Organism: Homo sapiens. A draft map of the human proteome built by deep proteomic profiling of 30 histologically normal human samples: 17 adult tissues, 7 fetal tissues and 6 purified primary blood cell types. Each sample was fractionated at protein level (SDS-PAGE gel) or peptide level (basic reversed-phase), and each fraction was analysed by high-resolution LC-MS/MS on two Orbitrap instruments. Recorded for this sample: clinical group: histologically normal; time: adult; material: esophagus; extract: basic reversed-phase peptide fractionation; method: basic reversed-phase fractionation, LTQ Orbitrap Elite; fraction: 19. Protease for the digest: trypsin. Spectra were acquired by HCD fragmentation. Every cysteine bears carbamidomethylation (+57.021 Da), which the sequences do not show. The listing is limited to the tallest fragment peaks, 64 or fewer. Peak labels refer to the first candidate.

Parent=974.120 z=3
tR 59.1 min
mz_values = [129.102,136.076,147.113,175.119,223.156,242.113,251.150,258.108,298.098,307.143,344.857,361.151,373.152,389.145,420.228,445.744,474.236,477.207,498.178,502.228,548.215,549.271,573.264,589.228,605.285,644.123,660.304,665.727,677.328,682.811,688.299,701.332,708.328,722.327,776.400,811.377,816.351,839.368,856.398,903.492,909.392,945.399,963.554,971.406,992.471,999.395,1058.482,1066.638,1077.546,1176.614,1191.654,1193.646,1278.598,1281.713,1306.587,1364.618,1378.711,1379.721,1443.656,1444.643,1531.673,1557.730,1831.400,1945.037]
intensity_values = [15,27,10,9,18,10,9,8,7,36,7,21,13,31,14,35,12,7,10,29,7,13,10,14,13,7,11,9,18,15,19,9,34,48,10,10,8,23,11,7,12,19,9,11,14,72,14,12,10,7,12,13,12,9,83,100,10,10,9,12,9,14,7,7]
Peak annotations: 129.102 -> y1-H2O, 136.076 -> immonium Y, 147.113 -> y1, 223.156 -> internal LH-CO, 242.113 -> internal PGS, 251.150 -> internal LH, 258.108 -> internal QE, 298.098 -> internal HC, 307.143 -> y2, 361.151 -> a3, 373.152 -> internal PGSM, 389.145 -> b3, 420.228 -> y3, 474.236 -> a4, 498.178 -> internal AEHC, 502.228 -> b4, 549.271 -> y4, 573.264 -> b5, 589.228 -> internal PGSMSE, 660.304 -> y5-NH3, 677.328 -> y5, 682.811 -> y12^2, 722.327 -> b12^2, 776.400 -> y6, 811.377 -> a7, 839.368 -> b7, 971.406 -> a8, 992.471 -> y8, 999.395 -> b8, 1278.598 -> a11, 1306.587 -> b11, 1364.618 -> y12, 1443.656 -> b12
Candidates:
  (pyro)-QNYLAEHCPPLHIPGSMSEVQELCK (confidence 99%)
Chemical formula: C126H194N34O40S3; From protein: Troponin I, fast skeletal muscle (TNNI2, P48788); Position in protein: 42-66; Organism: Homo sapiens; Measured neutral mass: 2919.338 Da; Residues whose order the peaks leave open: Q1-Y3, E6-H7, P9-L11, P14-M17, S18-E19